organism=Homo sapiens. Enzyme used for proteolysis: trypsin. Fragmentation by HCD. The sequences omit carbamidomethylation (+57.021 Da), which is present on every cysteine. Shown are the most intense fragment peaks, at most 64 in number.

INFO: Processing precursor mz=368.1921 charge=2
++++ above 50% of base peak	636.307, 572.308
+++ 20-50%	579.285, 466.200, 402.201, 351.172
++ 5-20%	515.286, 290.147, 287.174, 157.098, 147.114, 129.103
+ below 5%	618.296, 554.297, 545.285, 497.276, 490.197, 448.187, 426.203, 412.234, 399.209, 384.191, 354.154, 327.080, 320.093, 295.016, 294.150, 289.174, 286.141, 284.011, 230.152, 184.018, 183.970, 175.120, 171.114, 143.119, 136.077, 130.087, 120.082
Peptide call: VGIDGM[Oxidation]K (confidence 99%)
Formula: C30H54N8O11S; Theoretical neutral mass: 734.3633 Da; Precursor mass error: +8.7 ppm; Explained intensity: 91%; Bond coverage: 6 of 6; Species: Homo sapiens
Labelled peaks:
a2 129.103
y1-NH3 130.087
int(GI-CO) 143.119
y1 147.114
b2 157.098
int(GI) 171.114
y2-CH4SO 230.152
int(GID) 286.141
y3-CH4SO 287.174
y5++ 290.147
y2 294.150
int(DGM[Oxidation]) 320.093
y3 351.172
y4-CH4SO 402.201
y4-H2O 448.187
y4 466.200
y5-CH4SO 515.286
y6-CH4SO 572.308
y5 579.285
y6-H2O 618.296
y6 636.307